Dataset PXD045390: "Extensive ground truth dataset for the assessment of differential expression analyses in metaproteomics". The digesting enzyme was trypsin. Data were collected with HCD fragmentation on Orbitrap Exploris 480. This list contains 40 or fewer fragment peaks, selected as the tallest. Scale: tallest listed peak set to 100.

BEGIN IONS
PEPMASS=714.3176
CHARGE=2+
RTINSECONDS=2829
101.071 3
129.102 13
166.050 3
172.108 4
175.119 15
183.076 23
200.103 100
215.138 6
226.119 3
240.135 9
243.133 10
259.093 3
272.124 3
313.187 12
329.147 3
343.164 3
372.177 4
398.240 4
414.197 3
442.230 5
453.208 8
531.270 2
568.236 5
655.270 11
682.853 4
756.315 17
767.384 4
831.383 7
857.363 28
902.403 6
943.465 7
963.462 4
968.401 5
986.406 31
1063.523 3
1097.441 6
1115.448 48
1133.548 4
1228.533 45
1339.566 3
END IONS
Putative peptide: AQIEETTSDYDR (firm)
Theoretical neutral mass: 1426.6212 Da | Precursor mass error: -0.4 ppm | Intensity explained: 82% | Bond coverage: 9 of 11 | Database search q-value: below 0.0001 | Stretches of unproven order: A1-Q2, Y10-D11
Annotation: imm. Q 101.071, a2 172.108, y1 175.119, b2-17 183.076, b2 200.103, internal IE-28 215.138, internal IE 243.133, internal EE 259.093, b3 313.187, internal IEE 372.177, b4 442.230, y3 453.208, y4 568.236, y5 655.270, y6 756.315, y7 857.363, y8-18 968.401, y8 986.406, y9-18 1097.441, y9 1115.448, y10 1228.533, y11-17 1339.566